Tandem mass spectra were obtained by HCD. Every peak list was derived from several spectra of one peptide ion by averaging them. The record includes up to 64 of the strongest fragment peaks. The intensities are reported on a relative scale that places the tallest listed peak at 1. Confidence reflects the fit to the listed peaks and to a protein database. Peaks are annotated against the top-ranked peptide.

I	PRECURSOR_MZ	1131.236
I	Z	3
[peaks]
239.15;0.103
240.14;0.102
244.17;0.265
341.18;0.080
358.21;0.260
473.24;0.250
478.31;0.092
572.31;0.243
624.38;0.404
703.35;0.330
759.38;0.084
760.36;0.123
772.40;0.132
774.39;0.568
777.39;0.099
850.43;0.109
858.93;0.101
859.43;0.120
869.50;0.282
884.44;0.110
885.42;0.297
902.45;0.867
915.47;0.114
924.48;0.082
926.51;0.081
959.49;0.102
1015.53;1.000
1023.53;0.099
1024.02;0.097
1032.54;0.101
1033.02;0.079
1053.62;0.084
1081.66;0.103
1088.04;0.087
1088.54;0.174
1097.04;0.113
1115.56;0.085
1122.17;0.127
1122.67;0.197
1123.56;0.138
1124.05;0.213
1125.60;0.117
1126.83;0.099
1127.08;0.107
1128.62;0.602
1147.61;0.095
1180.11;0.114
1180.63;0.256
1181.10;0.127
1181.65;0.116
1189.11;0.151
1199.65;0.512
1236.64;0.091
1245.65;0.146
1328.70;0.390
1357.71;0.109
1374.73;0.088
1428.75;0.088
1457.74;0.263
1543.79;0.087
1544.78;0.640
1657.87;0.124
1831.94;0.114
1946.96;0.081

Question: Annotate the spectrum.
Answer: y2 +PK (244.17); y3 +N (358.21); y4 +D (473.24); y5 +V (572.31); y6 +M (703.35); y7 +A (774.39); y8 +Q (902.45); y9 +I (1015.53); y10 +L (1128.62); y11 +A (1199.65); y12 +E (1328.70); y13 +E (1457.74); y14 +S (1544.78); y15 +L (1657.87); y17 +SS (1831.94); y18 +D (1946.96); b6 (777.39); b9 +KEL (1147.61); b11 +NL (1374.73); b16++ (924.48); b19++ +SEE (1097.04); b21++ +AL (1189.11); b22++ +I (1245.65); y3-NH3 (341.18); y8-H2O (884.44); y8-NH3 (885.42); y11-H2O (1181.65); b2-H2O (239.15); b2-NH3 (240.14); b6-H2O (759.38); b6-NH3 (760.36); b11-NH3 (1357.71); b12-NH3 (1428.75); b13-NH3 (1543.79); b13-NH3++ (772.40); b15-H2O++ (858.93); b16-H2O++ (915.47); b17-NH3++ (959.49); b18-NH3++ (1024.02); b19-H2O++ (1088.04); b19-NH3++ (1088.54); b20-H2O++ (1123.56); b20-NH3++ (1124.05); b21-H2O++ (1180.11); b22-H2O++ (1236.64); b15-H2O++ M+1 (859.43); b21-H2O++ M+1 (1180.63)

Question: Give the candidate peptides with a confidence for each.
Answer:
1) QKEDLYKELNLADSSLSEEALIQAMVDNPK | 99%

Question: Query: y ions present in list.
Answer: y2, y3, y4, y5, y6, y7, y8, y9, y10, y11, y12, y13, y14, y15, y17 and y18.

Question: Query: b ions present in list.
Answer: b6, b9, b11, b16, b19, b21 and b22.

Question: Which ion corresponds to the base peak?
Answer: The ion observed at m/z 1015.53 is y9. It represents the last 9 residues (IQAMVDNPK), charge 1+.